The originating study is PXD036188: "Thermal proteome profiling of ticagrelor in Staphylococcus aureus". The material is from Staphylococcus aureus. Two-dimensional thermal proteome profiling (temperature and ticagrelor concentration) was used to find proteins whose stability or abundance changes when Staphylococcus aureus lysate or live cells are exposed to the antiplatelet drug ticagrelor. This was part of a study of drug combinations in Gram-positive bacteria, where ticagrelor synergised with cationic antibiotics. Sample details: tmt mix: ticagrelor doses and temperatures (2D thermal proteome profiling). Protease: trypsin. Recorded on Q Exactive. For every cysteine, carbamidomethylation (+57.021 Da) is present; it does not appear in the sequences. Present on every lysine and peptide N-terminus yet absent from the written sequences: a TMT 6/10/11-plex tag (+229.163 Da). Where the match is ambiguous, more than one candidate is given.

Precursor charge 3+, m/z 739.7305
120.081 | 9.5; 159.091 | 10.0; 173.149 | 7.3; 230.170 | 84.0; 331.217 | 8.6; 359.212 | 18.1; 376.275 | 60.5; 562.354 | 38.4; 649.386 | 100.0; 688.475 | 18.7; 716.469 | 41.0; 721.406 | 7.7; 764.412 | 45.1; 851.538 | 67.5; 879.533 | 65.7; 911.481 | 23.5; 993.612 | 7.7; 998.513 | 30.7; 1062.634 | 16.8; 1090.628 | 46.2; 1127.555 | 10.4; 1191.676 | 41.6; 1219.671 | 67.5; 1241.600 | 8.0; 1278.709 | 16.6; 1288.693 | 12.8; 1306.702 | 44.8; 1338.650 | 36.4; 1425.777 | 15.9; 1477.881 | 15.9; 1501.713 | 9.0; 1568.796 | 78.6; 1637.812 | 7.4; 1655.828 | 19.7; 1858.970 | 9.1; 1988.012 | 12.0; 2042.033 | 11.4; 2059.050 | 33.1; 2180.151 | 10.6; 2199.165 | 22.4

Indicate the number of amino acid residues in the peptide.
A total of 12 residues.

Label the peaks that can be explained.
immonium F at 120.081, immonium W at 159.091, tag ion at 230.170, a1 at 331.217, b1 at 359.212, y1 at 376.275, y2 at 562.354, y3 at 649.386, a2 at 688.475, b2 at 716.469, y4 at 764.412, a3 at 851.538, b3 at 879.533, y5 at 911.481, y6 at 998.513, a5 at 1062.634, b5 at 1090.628, y7 at 1127.555, a6 at 1191.676, b6 at 1219.671, y8 at 1241.600, a7 at 1278.709, b7-H2O at 1288.693, b7 at 1306.702, y9 at 1338.650, y10 at 1501.713, b9 at 1568.796, b10-H2O at 1637.812, b10 at 1655.828, y11 at 1858.970

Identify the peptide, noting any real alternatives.
EKYPNESFDSWK
Certainty: secure, 99%
Close rivals: none in contention

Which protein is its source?
Spermidine/putrescine ABC transporter substrate-binding protein (TMSFP482_09880, A0A5S9I3S4), residues 148 to 159; it is shared, with other genes numbering 6.

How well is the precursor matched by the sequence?
m/z calculated: 739.7313. Resulting error: -1.1 ppm.